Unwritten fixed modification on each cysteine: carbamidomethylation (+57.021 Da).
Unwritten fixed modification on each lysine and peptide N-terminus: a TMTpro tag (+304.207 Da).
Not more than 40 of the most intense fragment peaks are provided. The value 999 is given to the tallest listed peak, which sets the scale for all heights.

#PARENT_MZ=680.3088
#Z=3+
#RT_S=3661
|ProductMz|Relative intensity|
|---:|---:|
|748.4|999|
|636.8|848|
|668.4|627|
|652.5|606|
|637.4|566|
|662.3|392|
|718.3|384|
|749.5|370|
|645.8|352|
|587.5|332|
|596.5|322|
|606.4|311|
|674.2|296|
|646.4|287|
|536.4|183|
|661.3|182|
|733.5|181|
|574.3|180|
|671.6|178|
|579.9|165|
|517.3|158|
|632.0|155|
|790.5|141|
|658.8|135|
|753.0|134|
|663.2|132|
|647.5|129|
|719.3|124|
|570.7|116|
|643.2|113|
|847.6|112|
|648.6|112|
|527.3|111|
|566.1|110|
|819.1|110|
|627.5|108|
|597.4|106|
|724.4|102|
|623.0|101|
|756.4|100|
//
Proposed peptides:
1) GGSSYGSGGGSYGSGGGGGGGR (prob. 0.90)
PTMs: only the fixed ones
Formula: C75[13C]7H124N26[15N]2O33
Precursor error: -0.8 ppm
Backbone bonds with an ion: 9 of 21
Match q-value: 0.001
Protein match: Keratin, type II cytoskeletal 1 (KRT1, P04264)
Position in protein: 528-549
Protein's organism: Homo sapiens
Precursor neutral mass: 2037.905 Da
Stretches of unproven order: G1-Y5, G6-S11, G19-R22
What each peak is:
- y7, 517.3
- y8, 574.3
- b11^2, 579.9
- b12-H2O^2, 652.5
- y9, 661.3
- y10, 718.3
- y10 M+1, 719.3
- b14^2, 733.5
- b5, 756.4
- b16^2, 790.5
- b17^2, 819.1
- b18^2, 847.6

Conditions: Species sampled: Homo sapiens. Experimental condition: strain: HEK293A; material: cells; extract: streptavidin pulldown of biotinylated proteins; multiplexed conditions: Galphaq(Q209L)-TurboID, Galphaq(wild type)-TurboID, TurboID-CaaX control. The digest was prepared with trypsin. Instrument used: Orbitrap Fusion. Fragmentation used: CID. Fragment masses are of low resolution, good to about 0.5 m/z.